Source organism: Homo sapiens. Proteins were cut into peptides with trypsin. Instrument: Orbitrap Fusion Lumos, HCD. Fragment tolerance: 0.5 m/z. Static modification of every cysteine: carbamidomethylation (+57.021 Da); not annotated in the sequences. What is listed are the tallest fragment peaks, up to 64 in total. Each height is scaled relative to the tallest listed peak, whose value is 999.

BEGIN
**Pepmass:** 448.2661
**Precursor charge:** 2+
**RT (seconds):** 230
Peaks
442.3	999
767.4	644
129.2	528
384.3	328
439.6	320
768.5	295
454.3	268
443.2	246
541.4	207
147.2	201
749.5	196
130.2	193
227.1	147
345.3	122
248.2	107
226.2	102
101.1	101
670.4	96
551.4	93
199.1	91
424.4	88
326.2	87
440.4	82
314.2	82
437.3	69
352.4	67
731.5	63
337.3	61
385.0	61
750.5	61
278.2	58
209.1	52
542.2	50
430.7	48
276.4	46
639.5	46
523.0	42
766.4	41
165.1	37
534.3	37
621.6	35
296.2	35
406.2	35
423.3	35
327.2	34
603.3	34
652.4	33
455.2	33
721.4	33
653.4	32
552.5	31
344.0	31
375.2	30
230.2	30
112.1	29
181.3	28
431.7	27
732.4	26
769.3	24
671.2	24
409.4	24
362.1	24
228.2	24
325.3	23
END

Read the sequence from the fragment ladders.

At charge 2+, a precursor m/z of 448.2661 gives a neutral mass of 894.518 Da.

Here is the y series, read from the C-terminus and starting from water plus a proton (19.018):
y1 147.2: +128.2 = K/Q
y2 248.2: +101.0 = T
y3 345.3: +97.1 = P
y4 442.3: +97.0 = P
y5 541.4: +99.1 = V
y6 670.4: +129.0 = E
y7 767.4: +97.0 = P
Spacing between the final y ion and MH+: 128.1 = K/Q

For the b series, read from the N-terminus and start from a proton (1.007):
b2 226.2: +225.2 = possibly K/Q + P (order not shown)
b4 454.3: +228.1 = possibly D + L/I, or E + V, or M + P, or N + N (order not shown)
b5 551.4: +97.1 = P
b7 749.5: +198.1 = possibly P + T, or V + V (order not shown)
MH+ minus water minus the last b ion: 128.0 = K/Q

The matched peptide is KPEVPPTK, calculated mass 894.517 Da. These steps cannot tell K from Q.

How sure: very high
Peak assignments: 101.1: a1; 129.2: y1-H2O; 147.2: y1; 209.1: b2-NH3; 226.2: b2; 230.2: y2-H2O; 248.2: y2; 337.3: b3-H2O; 345.3: y3; 384.3: y7 2+; 424.4: y4-H2O; 437.3: b4-NH3; 439.6: p-H2O 2+; 442.3: y4; 443.2: y4 M+1; 454.3: b4; 455.2: b4 M+1; 534.3: b5-NH3; 541.4: y5; 542.2: y5 M+1; 551.4: b5; 552.5: b5 M+1; 652.4: y6-H2O; 670.4: y6; 671.2: y6 M+1; 731.5: b7-H2O; 749.5: b7; 750.5: b7 M+1; 767.4: y7; 768.5: y7 M+1